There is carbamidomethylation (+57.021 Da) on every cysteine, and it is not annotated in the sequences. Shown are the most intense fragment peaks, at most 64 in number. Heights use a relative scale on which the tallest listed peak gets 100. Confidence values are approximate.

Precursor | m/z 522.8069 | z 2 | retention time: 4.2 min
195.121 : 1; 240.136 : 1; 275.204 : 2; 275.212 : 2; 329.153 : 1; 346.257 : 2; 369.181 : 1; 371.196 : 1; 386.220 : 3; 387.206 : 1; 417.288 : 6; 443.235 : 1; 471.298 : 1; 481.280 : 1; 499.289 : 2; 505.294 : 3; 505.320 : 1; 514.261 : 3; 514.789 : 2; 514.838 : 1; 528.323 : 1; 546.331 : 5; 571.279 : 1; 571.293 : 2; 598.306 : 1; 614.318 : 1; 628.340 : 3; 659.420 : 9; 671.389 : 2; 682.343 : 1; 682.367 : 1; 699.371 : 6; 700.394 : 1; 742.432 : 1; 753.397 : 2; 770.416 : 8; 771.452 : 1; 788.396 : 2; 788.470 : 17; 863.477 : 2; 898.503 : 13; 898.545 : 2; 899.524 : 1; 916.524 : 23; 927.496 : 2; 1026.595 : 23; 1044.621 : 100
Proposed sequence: KQELEAAKK (prob. 99%)
Mods: none; Calculated mass: 1043.5975 Da; Error: +1.7 ppm; Share of listed intensity explained: 77%; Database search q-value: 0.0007; Protein match: Large ribosomal subunit protein uL30w (RPL7D, Q9LHP1); Position in protein: 29-37; Organism: Arabidopsis thaliana; Measured neutral mass: 1043.599 Da
Fragment assignments:
1044.621	parent
916.524	y8
788.470	y7
898.503	b8
659.420	y6
770.416	b7
699.371	b6
417.288	y4
546.331	y5
386.220	y7-NH3^2
628.340	b5
753.397	b7-NH3
499.289	b4
275.212	y2
481.280	b4-H2O
682.343	b6-NH3
471.298	a4
528.323	y5-H2O
240.136	b2-NH3
369.181	b3-NH3
371.196	int QEL

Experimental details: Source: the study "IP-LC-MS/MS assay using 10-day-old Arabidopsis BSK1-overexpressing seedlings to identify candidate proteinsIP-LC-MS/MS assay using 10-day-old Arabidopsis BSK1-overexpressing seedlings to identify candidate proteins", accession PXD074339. Derived from Arabidopsis thaliana. The digest was prepared with trypsin. MS/MS on timsTOF Pro, fragmentation by CID.